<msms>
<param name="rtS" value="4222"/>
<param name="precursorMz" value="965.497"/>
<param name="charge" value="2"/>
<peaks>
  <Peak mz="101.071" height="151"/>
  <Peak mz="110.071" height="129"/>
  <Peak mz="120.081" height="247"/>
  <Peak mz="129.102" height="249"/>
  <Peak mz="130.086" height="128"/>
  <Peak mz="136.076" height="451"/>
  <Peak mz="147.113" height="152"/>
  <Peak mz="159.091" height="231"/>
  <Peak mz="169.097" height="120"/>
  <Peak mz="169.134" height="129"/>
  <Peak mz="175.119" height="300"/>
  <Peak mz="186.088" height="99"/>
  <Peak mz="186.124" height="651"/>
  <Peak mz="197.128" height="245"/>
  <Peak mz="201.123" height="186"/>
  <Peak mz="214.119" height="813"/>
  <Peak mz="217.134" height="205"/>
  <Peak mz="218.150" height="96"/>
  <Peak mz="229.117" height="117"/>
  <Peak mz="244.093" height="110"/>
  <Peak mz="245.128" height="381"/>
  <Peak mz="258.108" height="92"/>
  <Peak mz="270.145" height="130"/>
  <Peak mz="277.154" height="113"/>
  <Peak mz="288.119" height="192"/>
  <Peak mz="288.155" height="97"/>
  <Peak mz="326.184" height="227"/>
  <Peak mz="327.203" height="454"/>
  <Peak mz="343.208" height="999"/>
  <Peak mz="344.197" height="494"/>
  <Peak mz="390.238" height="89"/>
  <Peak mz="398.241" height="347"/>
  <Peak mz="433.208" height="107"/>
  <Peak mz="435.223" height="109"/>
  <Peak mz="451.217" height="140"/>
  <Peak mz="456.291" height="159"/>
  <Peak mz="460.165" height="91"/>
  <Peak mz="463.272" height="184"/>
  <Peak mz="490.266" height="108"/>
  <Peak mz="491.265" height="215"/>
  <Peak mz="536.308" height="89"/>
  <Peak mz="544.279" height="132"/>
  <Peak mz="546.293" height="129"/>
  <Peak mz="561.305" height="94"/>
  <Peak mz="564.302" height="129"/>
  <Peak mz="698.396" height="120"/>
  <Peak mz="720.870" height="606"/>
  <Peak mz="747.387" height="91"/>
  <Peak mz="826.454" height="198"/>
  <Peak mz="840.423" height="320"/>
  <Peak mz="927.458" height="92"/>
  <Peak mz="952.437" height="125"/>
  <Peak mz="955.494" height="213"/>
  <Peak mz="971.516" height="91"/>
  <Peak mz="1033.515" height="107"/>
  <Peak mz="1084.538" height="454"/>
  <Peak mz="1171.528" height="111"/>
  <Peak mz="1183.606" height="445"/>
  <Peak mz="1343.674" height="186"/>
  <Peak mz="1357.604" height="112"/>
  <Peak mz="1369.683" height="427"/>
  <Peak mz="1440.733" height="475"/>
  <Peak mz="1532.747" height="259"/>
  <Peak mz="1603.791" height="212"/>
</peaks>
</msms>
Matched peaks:
mz,ion
175.12,y1
343.21,y3
456.29,y4
698.40,y6
826.45,y7
955.49,y8
1084.54,y9
1183.61,y10
1369.68,y11
1532.75,y12
1603.79,y13
214.12,b2
327.20,b3
398.24,b4
561.31,b5
747.39,b6
326.18,y3-NH3
544.28,b5-NH3
186.12,a2
169.10,internal PA
201.12,internal VE-CO
229.12,internal VE
258.11,internal EQ
101.07,Imm-Q
136.08,Imm-Y
159.09,Imm-W
Top hit: NVIAYWVEEQNQIPAR 99%
Modifications: none | Chemical formula: C87H132N24O26 | Calculated monoisotopic mass: 1928.9745 Da | Matched intensity: 54% | Cleavages seen: 12 of 15 | Protein: Eukaryotic translation initiation factor 3 subunit B (eIF3b, Q0E940) | Location: 349-364 | Organism: Drosophila melanogaster | Neutral mass: 1928.979 Da | Termini: one end was not made by the enzyme | Residues whose order the peaks leave open: N1-V2, N11-Q12, P14-A15

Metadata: Organism of origin: Drosophila melanogaster. Proteins were subjected to digestion with trypsin. Fragmentation: HCD; instrument: Q Exactive.